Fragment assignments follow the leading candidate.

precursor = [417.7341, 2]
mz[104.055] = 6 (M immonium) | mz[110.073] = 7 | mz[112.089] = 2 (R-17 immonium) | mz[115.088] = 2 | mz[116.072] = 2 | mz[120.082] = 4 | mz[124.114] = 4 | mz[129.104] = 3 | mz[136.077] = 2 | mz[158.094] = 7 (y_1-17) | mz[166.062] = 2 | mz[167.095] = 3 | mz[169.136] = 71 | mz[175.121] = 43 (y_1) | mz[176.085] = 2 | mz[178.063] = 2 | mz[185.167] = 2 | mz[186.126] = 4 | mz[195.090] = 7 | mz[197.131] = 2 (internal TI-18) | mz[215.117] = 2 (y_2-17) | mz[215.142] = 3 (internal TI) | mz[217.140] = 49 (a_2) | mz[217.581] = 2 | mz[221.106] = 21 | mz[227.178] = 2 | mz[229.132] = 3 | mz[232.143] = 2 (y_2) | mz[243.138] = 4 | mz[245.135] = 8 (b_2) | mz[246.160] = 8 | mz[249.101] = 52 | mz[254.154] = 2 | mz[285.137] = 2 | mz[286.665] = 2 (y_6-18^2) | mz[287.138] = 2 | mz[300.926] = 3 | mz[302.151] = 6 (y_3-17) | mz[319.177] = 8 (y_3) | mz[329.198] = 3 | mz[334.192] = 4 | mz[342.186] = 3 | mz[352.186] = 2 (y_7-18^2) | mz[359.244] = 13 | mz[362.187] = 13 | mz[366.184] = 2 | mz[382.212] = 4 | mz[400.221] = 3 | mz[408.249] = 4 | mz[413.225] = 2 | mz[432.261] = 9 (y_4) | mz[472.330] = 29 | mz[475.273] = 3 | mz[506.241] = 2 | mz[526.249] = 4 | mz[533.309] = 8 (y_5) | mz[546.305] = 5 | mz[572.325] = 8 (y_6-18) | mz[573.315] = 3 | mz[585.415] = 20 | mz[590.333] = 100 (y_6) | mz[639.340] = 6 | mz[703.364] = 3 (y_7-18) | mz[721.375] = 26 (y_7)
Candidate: LMGTISGR - firm, 99%
Monoisotopic mass: 833.4429 Da | Precursor error: +12.8 ppm | Matched intensity: 47% | Taxon: Leuconostoc gelidum | Precursor neutral mass: 833.454 Da | Residues whose order the peaks leave open: none

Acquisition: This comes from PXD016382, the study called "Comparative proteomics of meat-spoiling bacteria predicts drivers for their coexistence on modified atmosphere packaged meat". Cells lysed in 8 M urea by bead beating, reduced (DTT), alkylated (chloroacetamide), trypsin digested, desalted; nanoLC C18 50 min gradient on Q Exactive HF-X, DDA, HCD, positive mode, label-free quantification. Protein digestion was performed with trypsin. MS2 spectra: HCD, acquired on Q Exactive HF-X.